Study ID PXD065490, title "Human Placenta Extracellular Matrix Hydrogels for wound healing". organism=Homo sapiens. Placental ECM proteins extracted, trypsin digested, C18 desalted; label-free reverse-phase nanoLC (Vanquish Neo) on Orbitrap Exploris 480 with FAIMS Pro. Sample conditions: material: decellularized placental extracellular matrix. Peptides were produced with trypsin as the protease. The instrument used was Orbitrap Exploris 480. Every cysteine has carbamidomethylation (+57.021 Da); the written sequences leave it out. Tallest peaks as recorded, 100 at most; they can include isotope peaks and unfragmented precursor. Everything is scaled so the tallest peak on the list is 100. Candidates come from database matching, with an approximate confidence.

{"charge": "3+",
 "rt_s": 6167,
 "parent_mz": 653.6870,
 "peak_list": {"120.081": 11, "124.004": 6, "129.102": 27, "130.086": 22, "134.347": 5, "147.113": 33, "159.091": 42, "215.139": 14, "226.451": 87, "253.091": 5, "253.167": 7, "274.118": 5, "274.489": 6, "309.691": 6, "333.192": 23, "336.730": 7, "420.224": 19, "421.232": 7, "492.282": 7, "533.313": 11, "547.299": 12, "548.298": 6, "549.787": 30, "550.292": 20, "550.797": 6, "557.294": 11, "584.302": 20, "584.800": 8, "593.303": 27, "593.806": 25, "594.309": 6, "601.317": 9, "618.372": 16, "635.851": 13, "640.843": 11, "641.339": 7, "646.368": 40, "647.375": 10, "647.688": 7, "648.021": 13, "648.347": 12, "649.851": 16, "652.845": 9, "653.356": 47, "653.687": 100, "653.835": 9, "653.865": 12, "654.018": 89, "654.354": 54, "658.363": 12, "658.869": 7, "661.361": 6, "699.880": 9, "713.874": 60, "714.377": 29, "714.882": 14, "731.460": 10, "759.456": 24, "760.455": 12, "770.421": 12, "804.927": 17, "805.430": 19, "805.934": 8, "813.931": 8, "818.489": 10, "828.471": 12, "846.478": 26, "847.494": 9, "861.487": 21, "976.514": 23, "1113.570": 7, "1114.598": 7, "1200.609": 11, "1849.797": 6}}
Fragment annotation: 653.687 (p³⁺) | 654.018 (p³⁺ isotope) | 713.874 (b12²⁺) | 654.354 (p³⁺ 2nd isotope) | 159.091 (imm(W)) | 646.368 (b5) | 147.113 (y1) | 549.787 (b9²⁺) | 714.377 (b12²⁺ isotope) | 593.303 (b10²⁺) | 129.102 (y1-H2O) | 846.478 (b7) | 593.806 (b10²⁺ isotope) | 759.456 (b6) | 976.514 (y8) | 333.192 (y2) | 130.086 (y1-NH3) | 861.487 (y7) | 584.302 (b10-H2O²⁺) | 550.292 (b9²⁺ isotope) | 420.224 (y3) | 805.430 (b14-NH3²⁺) | 804.927 (b14-H2O²⁺) | 649.851 (b11²⁺) | 618.372 (a5) | 714.882 (b12²⁺ 2nd isotope) | 648.021 (p-NH3³⁺) | 770.421 (b13²⁺) | 760.455 (b6 isotope) | 547.299 (b4) | 828.471 (b7-H2O) | 1200.609 (y10) | 533.313 (y4) | 640.843 (b11-H2O²⁺) | 557.294 (y9²⁺) | 731.460 (a6) | 647.375 (b5 isotope) | 818.489 (a7) | 584.800 (b10-H2O²⁺ isotope) | 813.931 (b14²⁺) | 805.934 (b14-NH3²⁺ isotope) | 647.688 (p-H2O³⁺) | 1113.570 (y9) | 492.282 (b8²⁺) | 641.339 (b11-H2O²⁺ isotope) | 253.167 (b2-NH3) | 548.298 (b4 isotope) | 550.797 (b9²⁺ 2nd isotope) | 661.361 (y5) | 594.309 (b10²⁺ 2nd isotope) | 274.118 (int SW) | 253.091 (int HD)
Proposed sequence: LRYNVISHDSIQISWK
Est. probability: 0.99
Modified residues: none
Molecular formula: C89H139N25O25
Monoisotopic mass: 1958.0374 Da
Error: +0.9 ppm
Intensity explained: 77%
Bond coverage: 12 of 15